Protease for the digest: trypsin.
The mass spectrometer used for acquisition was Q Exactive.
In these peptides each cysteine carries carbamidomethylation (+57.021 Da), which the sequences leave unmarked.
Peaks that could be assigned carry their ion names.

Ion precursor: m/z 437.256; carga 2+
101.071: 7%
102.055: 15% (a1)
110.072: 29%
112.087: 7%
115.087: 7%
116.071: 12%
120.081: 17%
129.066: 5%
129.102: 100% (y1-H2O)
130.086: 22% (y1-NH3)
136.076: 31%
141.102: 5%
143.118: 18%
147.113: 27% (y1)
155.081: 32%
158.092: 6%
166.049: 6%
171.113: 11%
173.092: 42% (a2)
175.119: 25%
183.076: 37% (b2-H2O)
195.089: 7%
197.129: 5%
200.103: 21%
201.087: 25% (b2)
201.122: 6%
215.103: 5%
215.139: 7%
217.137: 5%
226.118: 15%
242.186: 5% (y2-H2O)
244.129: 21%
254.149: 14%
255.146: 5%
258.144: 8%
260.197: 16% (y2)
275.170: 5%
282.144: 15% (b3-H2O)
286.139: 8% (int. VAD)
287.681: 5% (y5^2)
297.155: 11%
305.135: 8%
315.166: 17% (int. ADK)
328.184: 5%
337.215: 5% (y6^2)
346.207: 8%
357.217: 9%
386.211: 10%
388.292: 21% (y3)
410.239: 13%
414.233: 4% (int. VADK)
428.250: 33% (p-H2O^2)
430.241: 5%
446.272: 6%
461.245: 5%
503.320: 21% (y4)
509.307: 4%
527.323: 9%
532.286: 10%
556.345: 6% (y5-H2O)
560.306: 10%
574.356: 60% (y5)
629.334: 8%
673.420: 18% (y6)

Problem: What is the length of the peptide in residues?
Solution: A total of 8 residues.

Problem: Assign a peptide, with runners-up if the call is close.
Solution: EAVADKIK [99%]

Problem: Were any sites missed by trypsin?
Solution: 1 missed, following K6.

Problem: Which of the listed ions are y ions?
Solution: y1, y2, y3, y4, y5 and y6.

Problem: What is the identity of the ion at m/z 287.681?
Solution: Peak m/z 287.681 -> y5^2: the last 5 residues (ADKIK), charge 2+.